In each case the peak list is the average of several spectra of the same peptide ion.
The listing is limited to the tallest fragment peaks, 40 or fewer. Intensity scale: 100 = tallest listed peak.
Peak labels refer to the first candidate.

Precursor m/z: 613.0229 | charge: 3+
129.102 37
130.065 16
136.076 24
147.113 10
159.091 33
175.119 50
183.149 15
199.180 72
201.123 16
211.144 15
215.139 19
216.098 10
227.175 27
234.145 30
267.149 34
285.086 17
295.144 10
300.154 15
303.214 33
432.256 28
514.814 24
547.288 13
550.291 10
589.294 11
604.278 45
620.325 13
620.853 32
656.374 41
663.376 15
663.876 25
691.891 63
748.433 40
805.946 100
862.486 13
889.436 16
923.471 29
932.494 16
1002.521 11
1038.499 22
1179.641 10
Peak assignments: [(175.119, "y1 +R"), (303.214, "y2 +K"), (432.256, "y3 +E"), (547.288, "y4 +N(+0.98)"), (514.814, "y8^2+"), (620.853, "y10^2+ +PD"), (656.374, "y11^2+ +A"), (691.891, "y12^2+ +A"), (748.433, "y13^2+ +L"), (805.946, "y14^2+ +D"), (862.486, "y15^2+ +L"), (227.175, "b2 +LL"), (199.180, "a2"), (300.154, "internal-DLA")]
Call: LLDLAAPDIIVRN(+0.98)EKR - 99%
Molecular formula: C81H141N23O25
Calculated mass: 1836.0469 Da
Share of listed intensity explained: 52%
Backbone bonds with an ion: 11 of 15
Protein match: DNA-directed RNA polymerase subunit beta' (rpoC, P0A8T7)
Protein's organism: Escherichia coli

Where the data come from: Species: Escherichia coli. The technique used to fragment the peptides was HCD.